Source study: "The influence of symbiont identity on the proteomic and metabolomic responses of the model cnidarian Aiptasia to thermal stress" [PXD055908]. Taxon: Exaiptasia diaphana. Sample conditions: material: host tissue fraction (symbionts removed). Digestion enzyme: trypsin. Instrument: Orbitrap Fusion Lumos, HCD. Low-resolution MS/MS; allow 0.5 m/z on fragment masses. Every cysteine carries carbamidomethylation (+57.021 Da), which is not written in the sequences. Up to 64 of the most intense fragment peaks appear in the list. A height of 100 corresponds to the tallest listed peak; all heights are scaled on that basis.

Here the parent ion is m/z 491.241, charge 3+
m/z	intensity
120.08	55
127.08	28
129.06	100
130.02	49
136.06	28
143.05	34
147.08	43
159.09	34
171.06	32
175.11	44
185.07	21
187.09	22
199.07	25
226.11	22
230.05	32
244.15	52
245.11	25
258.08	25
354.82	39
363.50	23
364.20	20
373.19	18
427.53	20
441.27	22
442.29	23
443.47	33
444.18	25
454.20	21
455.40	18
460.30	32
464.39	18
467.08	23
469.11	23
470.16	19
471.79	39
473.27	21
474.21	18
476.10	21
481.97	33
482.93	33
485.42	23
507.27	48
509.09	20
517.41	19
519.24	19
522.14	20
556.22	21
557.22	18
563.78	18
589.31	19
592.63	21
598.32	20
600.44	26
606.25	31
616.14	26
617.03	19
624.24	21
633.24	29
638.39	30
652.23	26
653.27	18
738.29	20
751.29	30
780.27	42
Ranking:
1) ESELASEHETALR - 0.99
Modified residues: none
Theoretical neutral mass: 1470.6951 Da
Share of listed intensity explained: 14%
Protein match: MICOS complex subunit MIC60 (A0A913X164)
Residues: 521-533
Taxon: Exaiptasia diaphana
Annotation:
120.08	55	none
127.08	28	none
129.06	100	none
130.02	49	none
136.06	28	none
143.05	34	none
147.08	43	none
159.09	34	none
171.06	32	none
175.11	44	y1
185.07	21	none
187.09	22	none
199.07	25	b2-H2O
226.11	22	none
230.05	32	none
244.15	52	none
245.11	25	none
258.08	25	none
354.82	39	none
363.50	23	none
364.20	20	none
373.19	18	none
427.53	20	none
441.27	22	b4-H2O
442.29	23	b8 2+ or y4-H2O
443.47	33	none
444.18	25	none
454.20	21	none
455.40	18	none
460.30	32	y4
464.39	18	none
467.08	23	none
469.11	23	none
470.16	19	none
471.79	39	y8 2+
473.27	21	none
474.21	18	none
476.10	21	none
481.97	33	none
482.93	33	none
485.42	23	parent-H2O 3+
507.27	48	none
509.09	20	none
517.41	19	none
519.24	19	none
522.14	20	none
556.22	21	none
557.22	18	none
563.78	18	y10 2+
589.31	19	y5
592.63	21	none
598.32	20	none
600.44	26	none
606.25	31	none
616.14	26	none
617.03	19	none
624.24	21	none
633.24	29	none
638.39	30	none
652.23	26	none
653.27	18	none
738.29	20	none
751.29	30	none
780.27	42	none